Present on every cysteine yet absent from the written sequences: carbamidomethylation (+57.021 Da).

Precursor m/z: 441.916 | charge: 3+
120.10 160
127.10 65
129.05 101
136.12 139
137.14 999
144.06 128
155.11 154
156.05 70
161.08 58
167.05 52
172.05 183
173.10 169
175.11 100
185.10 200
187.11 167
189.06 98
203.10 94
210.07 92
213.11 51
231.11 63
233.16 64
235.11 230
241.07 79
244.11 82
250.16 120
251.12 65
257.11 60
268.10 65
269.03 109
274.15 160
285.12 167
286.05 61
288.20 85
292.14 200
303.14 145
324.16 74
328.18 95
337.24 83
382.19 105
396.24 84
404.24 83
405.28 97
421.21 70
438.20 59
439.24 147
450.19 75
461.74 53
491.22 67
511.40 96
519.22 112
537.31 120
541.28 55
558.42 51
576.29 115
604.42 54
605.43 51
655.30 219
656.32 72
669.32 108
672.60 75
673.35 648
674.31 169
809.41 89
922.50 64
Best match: NGMVLK(+8.01)PHFHK(+8.01)
Certainty: near certain, 99%
Backbone bonds with an ion: 10 of 10 | From protein: Large ribosomal subunit protein eL13 (RPL13, P26373) | Residues: 6-16 | Species: Homo sapiens | Measured neutral mass: 1322.726 Da
Peak annotations: imm(F) = 120.10, y1-18 = 137.14, a2 = 144.06, y1 = 155.11, b2 = 172.05, y2-18 = 274.15, b3-18 = 285.12, y2 = 292.14, b3 = 303.14, y5^2+ = 337.24, y10^3+ = 404.24, y6^2+ = 405.28, y3-18 = 421.21, y3 = 439.24, y7^2+ = 461.74, y8^2+ = 511.40, y4 = 576.29, y5 = 673.35, y5 13C = 674.31, y6 = 809.41, y7 = 922.50

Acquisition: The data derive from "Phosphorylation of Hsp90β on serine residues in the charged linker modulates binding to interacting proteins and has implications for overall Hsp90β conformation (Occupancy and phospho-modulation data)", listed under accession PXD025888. Sample species: Homo sapiens. The experiment used Orbitrap Fusion as its mass spectrometer. MS2 resolution: low (0.5 m/z tolerance).